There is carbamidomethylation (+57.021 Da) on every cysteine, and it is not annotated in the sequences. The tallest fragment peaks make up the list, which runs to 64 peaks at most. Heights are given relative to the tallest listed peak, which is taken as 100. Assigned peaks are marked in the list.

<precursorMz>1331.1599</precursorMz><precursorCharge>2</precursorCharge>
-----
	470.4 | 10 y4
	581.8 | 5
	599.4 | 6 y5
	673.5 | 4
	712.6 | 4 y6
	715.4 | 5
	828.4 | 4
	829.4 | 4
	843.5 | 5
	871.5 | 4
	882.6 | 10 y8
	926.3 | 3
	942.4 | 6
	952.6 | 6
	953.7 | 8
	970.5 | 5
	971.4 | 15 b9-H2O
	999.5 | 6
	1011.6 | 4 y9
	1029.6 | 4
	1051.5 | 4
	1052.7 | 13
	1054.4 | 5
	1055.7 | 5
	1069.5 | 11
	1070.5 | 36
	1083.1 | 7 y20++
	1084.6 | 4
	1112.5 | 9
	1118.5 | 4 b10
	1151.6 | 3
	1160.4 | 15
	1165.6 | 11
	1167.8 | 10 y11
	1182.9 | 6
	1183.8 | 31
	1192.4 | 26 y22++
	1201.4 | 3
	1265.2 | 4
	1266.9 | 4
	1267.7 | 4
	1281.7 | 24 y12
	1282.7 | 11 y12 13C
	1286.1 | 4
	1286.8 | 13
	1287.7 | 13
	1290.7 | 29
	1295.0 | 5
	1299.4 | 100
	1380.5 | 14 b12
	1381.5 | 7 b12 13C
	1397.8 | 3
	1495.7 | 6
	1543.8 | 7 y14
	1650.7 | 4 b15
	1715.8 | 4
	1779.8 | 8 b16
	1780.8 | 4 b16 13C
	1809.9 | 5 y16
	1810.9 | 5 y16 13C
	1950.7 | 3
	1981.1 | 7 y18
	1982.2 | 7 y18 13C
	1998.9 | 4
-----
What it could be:
1) YDAM(+15.99)ALGNHEFDNGVEGLIEPLLK	high, 99%
Modifications: oxidation on M4
Chemical formula: C118H181N29O39S
Intensity explained: 32%
Backbone bonds with an ion: 12 of 23
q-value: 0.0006
Protein match: 5'-nucleotidase (NT5E, P21589)
Organism: Homo sapiens
Precursor neutral mass: 2660.305 Da

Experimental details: Sample from Homo sapiens. The sample: material: testis decellularized extracellular matrix; clinical group: idiopathic non-obstructive azoospermia; extract: urea/thiourea/CHAPS/Zwittergent solubilized ECM proteins, tryptic FASP digest. The sample was digested using trypsin. Spectra from LTQ Orbitrap. Fragment masses are of low resolution, good to about 0.5 m/z.